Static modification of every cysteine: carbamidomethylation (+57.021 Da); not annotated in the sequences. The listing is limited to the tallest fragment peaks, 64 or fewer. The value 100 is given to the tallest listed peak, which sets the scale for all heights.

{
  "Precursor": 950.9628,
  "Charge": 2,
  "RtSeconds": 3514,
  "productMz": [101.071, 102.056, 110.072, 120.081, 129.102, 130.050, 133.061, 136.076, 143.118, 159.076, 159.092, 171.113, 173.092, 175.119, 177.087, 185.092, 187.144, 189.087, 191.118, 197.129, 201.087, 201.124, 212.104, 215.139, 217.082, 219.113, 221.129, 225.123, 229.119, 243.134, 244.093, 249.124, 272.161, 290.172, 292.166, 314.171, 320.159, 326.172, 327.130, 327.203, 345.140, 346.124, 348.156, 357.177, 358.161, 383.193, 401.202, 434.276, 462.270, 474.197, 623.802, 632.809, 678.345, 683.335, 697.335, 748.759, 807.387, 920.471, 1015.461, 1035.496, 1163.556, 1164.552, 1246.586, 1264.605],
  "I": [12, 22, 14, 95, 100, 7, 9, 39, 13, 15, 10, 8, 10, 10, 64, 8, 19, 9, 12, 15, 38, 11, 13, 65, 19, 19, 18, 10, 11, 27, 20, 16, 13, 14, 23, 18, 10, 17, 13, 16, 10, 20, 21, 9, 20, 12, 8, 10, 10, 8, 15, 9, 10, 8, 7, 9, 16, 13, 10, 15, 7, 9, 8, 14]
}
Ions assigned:
- Imm-Q, 101.071
- Imm-E, 102.056
- Imm-F, 120.081
- Imm-Y, 136.076
- y2-H2O, 159.076
- y2, 177.087
- y3-H2O, 272.161
- y3, 290.172
- b2, 292.166
- internal AEL, 314.171
- internal TFA, 320.159
- internal DQT-H2O, 327.130
- internal DQT, 345.140
- internal SEE, 346.124
- internal FAE, 348.156
- internal LDQ, 357.177
- internal ELD, 358.161
- y4-H2O, 401.202
- a4, 434.276
- b4, 462.270
- b11-H2O++, 623.802
- b11++, 632.809
- b6, 678.345
- b12-H2O++, 697.335
- b7, 807.387
- b8, 920.471
- b9, 1035.496
- b10, 1163.556
- b10 isotope, 1164.552
- b11-H2O, 1246.586
- b11, 1264.605
Possible peptides:
1. YKGISEELDQTFAELTG (99%)
Calculated monoisotopic mass: 1899.9102 Da; Error: +0.5 ppm; Explained intensity: 49%; Bond coverage: 10 of 16; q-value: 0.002; Specificity: one end was not made by the enzyme

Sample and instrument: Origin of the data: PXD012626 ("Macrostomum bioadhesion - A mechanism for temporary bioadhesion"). Origin (species): Macrostomum lignano. Sample details: strain: DV1. Cleaved with trypsin. Instrument: Q Exactive, HCD.